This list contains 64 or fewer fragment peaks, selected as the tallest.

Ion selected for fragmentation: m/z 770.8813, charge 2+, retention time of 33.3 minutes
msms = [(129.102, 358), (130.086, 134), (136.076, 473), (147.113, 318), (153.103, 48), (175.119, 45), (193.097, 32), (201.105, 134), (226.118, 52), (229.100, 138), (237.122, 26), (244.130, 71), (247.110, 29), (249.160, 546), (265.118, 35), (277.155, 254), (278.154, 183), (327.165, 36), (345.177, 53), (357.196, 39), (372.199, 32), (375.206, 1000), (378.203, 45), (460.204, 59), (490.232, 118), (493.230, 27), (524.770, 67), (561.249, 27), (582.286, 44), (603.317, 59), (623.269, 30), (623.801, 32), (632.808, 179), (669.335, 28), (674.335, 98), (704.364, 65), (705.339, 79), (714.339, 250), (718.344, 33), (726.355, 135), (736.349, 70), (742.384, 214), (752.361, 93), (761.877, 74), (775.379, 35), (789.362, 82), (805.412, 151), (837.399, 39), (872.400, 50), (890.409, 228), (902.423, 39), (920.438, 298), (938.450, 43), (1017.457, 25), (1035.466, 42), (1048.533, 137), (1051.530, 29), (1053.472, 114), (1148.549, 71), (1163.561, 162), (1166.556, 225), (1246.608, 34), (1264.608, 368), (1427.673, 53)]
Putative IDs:
  IYTDKDTTLDPMK: confident
Mods: none | Precursor error: -0.7 ppm | Matched intensity: 82% | Precursor neutral mass: 1539.748 Da | Residues the ladder does not order: none
Identified fragments: y1 147.11; y2 278.15; y3 375.21; y4 490.23; y5 603.32; y6 704.36; y7 805.41; y8 920.44; y9 1048.53; y9 2+ 524.77; y10 1163.56; y10 2+ 582.29; y11 1264.61; y11 2+ 632.81; y12 1427.67; y12 2+ 714.34; b2 277.16; b3 378.20; b4 493.23; b6 736.35; b7 837.40; b8 938.45; b9 1051.53; b10 1166.56; y1-H2O 129.10; y1-NH3 130.09; y3-H2O 357.20; y8-H2O 902.42; y12-H2O 2+ 705.34; b6-H2O 718.34; b10-H2O 1148.55; b11-NH3 2+ 623.80; a2 249.16; precursor-H2O 2+ 761.88; int. PM-CO 201.11; int. PM 229.10; int. YT-CO 237.12; int. DK 244.13; int. YT 265.12; int. TDK-H2O 327.17; int. TDK 345.18; int. TDKD 460.20; imm. Y 136.08

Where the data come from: Sample conditions: organism: Metallosphaera javensis and Candidatus Micrarchaeota ARM-1; material: whole cells; treatment: co-culture with symbiont ARM-1. Digestion enzyme: trypsin. Recorded with HCD fragmentation (instrument: Orbitrap Exploris 480).